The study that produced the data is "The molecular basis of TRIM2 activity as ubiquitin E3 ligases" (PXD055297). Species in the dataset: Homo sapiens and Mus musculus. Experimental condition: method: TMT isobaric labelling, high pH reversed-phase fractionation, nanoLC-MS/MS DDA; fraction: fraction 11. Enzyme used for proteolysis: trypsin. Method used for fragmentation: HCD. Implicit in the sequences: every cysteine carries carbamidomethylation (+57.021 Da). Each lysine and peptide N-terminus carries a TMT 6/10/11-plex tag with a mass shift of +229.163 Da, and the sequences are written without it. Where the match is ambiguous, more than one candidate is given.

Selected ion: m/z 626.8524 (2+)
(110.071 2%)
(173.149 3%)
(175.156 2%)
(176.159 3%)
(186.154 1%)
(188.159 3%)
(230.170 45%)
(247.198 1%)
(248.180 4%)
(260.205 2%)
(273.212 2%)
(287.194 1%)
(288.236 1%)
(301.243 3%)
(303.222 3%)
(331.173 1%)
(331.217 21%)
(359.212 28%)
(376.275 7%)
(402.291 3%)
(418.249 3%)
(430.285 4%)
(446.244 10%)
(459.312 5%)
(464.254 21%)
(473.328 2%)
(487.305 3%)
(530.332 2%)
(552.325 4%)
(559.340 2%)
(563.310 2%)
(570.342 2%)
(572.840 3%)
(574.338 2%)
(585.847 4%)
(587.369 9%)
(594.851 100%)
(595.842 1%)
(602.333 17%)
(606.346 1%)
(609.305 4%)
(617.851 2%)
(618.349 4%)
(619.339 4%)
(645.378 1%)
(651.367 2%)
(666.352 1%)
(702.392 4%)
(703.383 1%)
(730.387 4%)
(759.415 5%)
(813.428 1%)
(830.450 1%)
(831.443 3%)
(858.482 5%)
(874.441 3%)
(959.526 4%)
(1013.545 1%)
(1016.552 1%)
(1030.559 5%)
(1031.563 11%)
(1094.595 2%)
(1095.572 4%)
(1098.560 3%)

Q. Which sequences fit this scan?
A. TVGDQM(ox)K (confidence 0.98)

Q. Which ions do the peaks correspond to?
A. 376.28 y1, 651.37 y3, 331.22 b1, 430.29 b2, 487.31 b3, 602.33 b4, 730.39 b5, 587.37 y3-CH4SO, 759.42 y5-CH4SO, 858.48 y6-CH4SO, 813.43 b6-CH4SO, 303.22 a1, 402.29 a2, 459.31 a3, 574.34 a4, 702.39 a5, 594.85 prec-CH4SO^2+, 617.85 prec-H2O^2+, 230.17 intact tag

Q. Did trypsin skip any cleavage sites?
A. It has none.

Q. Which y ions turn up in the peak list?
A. y1 and y3.

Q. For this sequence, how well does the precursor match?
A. That is an error of +0.3 ppm, since the calculated m/z is 626.8522.

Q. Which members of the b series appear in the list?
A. b1, b2, b3, b4 and b5.